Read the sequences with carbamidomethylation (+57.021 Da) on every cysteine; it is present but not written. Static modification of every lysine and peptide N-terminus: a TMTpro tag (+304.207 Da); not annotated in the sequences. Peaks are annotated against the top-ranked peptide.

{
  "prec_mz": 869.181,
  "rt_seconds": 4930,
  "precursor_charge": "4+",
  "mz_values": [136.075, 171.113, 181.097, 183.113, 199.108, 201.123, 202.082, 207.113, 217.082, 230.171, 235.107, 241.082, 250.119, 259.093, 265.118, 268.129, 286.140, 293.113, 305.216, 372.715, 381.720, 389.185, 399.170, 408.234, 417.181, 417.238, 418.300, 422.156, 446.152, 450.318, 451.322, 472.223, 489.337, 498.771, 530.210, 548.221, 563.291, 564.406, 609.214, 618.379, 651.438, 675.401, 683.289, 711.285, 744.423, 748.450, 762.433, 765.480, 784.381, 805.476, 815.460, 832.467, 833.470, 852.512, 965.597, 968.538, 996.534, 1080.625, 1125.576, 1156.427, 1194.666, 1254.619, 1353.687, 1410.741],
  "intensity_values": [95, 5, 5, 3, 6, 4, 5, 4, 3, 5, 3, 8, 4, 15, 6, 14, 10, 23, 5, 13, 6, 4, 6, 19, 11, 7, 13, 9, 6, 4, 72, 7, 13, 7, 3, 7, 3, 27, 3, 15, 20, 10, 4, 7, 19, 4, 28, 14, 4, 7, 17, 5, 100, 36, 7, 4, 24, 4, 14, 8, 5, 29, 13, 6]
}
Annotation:
136.075 → imm. Y
171.113 → internal-PT-CO
181.097 → internal-PT-H2O
183.113 → internal-IS-H2O
199.108 → internal-PT
201.123 → internal-IS
202.082 → internal-SN
207.113 → internal-AY-CO
217.082 → internal-SE
235.107 → internal-AY
241.082 → internal-EE-H2O
259.093 → internal-EE
265.118 → internal-YE-CO
268.129 → internal-PTS-H2O
286.140 → internal-PTS
293.113 → internal-YE
305.216 → cleaved tag
417.181 → internal-PTSM
418.300 → b1
422.156 → internal-YEE
446.152 → internal-SEND
451.322 → y1
489.337 → b2
548.221 → internal-PTSMM
564.406 → y2
618.379 → b3
651.438 → y3
675.401 → b4
711.285 → internal-PTSMMY
744.423 → b5-H2O
748.450 → y4-NH3
762.433 → b5
765.480 → y4
805.476 → a6
815.460 → b6-H2O
833.470 → b6
852.512 → y5
965.597 → y6
968.538 → a7
996.534 → b7
1080.625 → y7
1125.576 → b8
1194.666 → y8
1254.619 → b9
1353.687 → b10
1410.741 → y10
Ranked matches:
* LAEGSAYEEVPTSMMYSENDISNSIK [99%]
Modifications: only the fixed ones
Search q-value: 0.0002
Taxon: Homo sapiens
Precursor neutral mass: 3472.695 Da

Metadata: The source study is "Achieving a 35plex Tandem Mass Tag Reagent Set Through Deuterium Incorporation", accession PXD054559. This one is from Homo sapiens. Digest: trypsin. Fragmentation = HCD.